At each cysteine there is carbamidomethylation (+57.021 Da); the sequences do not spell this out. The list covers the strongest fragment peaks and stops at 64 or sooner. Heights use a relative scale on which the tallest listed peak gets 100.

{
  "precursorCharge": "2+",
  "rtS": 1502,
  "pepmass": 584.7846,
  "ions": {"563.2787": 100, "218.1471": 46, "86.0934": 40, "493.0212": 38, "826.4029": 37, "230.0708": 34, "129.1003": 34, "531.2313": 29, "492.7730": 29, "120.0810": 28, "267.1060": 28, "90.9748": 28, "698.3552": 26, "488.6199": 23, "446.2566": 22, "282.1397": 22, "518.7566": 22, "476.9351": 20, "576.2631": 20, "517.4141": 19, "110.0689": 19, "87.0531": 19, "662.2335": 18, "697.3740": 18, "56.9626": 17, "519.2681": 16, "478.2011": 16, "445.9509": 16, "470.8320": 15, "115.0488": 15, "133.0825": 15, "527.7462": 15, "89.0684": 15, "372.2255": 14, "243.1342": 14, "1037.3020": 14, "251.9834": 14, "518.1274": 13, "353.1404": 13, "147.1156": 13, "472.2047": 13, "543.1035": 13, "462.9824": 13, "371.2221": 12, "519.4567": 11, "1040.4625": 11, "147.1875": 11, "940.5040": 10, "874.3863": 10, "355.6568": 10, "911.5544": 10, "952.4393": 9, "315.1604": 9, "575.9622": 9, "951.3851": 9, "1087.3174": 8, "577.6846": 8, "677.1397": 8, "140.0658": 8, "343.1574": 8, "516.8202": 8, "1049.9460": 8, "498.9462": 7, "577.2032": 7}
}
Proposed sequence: (carb)-ADLENHEVAK
Probability correct: 0.85
Elemental formula: C48H77N15O19; Error: +2.2 ppm; Intensity explained: 28%; Bond coverage: 6 of 9; Protein match: ABC transporter substrate-binding protein (HFX_1687, I3R583)
Fragment assignments: imm(L/I) = 86.0934 | a1 = 87.0531 | imm(H) = 110.0689 | b1 = 115.0488 | y1-H2O = 129.1003 | y1 = 147.1156 | y2 = 218.1471 | a3 = 315.1604 | b3 = 343.1574 | y4 = 446.2566 | b4 = 472.2047 | y9-H2O^2+ = 518.7566 | p-NH3^2+ = 576.2631 | y6 = 697.3740 | y7 = 826.4029

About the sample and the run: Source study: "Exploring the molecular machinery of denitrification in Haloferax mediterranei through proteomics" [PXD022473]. Derived from Haloferax mediterranei ATCC 33500. Sample details: strain: R-4 (ATCC 33500); material: membrane fraction (detergent micelles); genotype: wild type; treatment: anaerobic with 50 mM nitrate (denitrifying); time: 6 days anaerobic incubation; medium: 20% salt water with 0.5% yeast extract; extract: Triton X-100 solubilised membrane proteins; method: reversed-phase peptide LC, positive ESI QTOF, Auto MS/MS. Digestion enzyme: trypsin. Fragmentation used: CID.